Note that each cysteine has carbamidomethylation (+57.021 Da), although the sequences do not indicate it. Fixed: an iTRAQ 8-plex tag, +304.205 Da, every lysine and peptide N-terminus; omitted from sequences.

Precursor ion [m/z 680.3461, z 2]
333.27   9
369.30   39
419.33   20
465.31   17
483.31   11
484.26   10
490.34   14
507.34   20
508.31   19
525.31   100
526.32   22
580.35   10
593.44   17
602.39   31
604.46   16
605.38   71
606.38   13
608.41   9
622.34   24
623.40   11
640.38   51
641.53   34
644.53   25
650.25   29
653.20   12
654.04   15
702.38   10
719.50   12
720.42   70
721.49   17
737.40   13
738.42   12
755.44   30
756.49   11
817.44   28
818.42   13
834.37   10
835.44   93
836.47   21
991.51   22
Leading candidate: NADDDRPPR
P(correct): 0.99
Alternative assignments: none in contention
Modifications: only the fixed ones; Monoisotopic mass: 1358.6845 Da; Precursor error: -5.1 ppm; Share of listed intensity explained: 64%; From protein: Eukaryotic translation initiation factor 3 subunit A (Eif3a, Q1JU68); Position in protein: 991-999; Order taken from the database: P7-R9
Identified fragments:
ion	m/z
y3	369.30
y4	525.31
y5	640.38
y6	755.44
b1	419.33
b2	490.34
b3	605.38
b4	720.42
b5	835.44
b6	991.51
y6-18	737.40
b4-18	702.38
b5-18	817.44
y4 M+1	526.32
b3 M+1	606.38
b4 M+1	721.49
y6 M+1	756.49
b5 M+1	836.47

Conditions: Species sampled: Rattus rattus. Proteins were subjected to digestion with trypsin. Acquisition details: instrument LTQ Orbitrap Velos, fragmentation CID. Fragment m/z values are accurate only to about 0.5.